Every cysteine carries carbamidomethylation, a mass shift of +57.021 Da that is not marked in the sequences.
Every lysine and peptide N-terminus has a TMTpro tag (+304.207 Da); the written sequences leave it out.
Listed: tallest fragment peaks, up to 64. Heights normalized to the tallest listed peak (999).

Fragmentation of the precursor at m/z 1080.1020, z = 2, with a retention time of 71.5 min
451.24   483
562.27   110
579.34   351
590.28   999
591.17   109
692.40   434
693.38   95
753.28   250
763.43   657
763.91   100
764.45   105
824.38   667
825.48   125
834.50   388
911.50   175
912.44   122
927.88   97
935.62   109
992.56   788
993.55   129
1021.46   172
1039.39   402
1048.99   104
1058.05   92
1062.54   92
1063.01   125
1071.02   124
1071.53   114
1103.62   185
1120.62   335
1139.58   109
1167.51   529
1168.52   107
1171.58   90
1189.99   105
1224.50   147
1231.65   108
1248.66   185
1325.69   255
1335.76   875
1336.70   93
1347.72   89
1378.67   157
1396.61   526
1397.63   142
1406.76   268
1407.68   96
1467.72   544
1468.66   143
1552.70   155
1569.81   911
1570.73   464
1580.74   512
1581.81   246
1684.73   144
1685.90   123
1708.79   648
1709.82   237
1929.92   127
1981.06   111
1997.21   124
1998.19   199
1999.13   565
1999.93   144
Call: GLDYASQQGTAALQK
Match probability: 0.99
Calculated monoisotopic mass: 2158.1879 Da; Error: +0.7 ppm; Explained intensity: 86%; Cleavages seen: 13 of 14; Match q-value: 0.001; Measured neutral mass: 2158.189 Da; Residues whose order the peaks leave open: G1-L2
Peak annotations:
590.28 b3
1569.81 y12
1335.76 y10
992.56 y7
824.38 b5
763.43 y4
1708.79 b14
1467.72 b12
1167.51 b8
1396.61 b11
1580.74 b13
451.24 y1
1570.73 y12 iso1
692.40 y3
1039.39 b7
834.50 y5
579.34 y2
1120.62 y8
1406.76 y11
1325.69 b10
753.28 b4
1581.81 b13 iso1
1709.82 b14 iso1
1103.62 y8-NH3
1248.66 y9
911.50 b6
1021.46 b7-H2O
1378.67 b11-H2O
1552.70 y12-NH3 or a13
1224.50 b9
1684.73 y13
1468.66 b12 iso1
1397.63 b11 iso1
993.55 y7 iso1
825.48 b5 iso1
1071.02 parent-H2O²⁺
1685.90 y13 iso1
912.44 b6 iso1
562.27 a3 or y2-NH3
591.17 b3 iso1
935.62 y6
1139.58 a8
1231.65 y9-NH3
1168.52 b8 iso1
1407.68 y11 iso1
693.38 y3 iso1
1336.70 y10 iso1

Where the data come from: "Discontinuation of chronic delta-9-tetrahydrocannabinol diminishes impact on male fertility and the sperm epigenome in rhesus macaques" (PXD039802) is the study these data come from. organism=Macaca mulatta. Experimental condition: run type: fraction series; material: seminal fluid; mixed conditions: pre-THC, moderate THC, heavy THC and post-discontinuation samples plus pooled reference. The peptides come from proteins digested with trypsin. Instrument: Orbitrap Fusion. The fragment scans are low resolution (about ±0.5 m/z).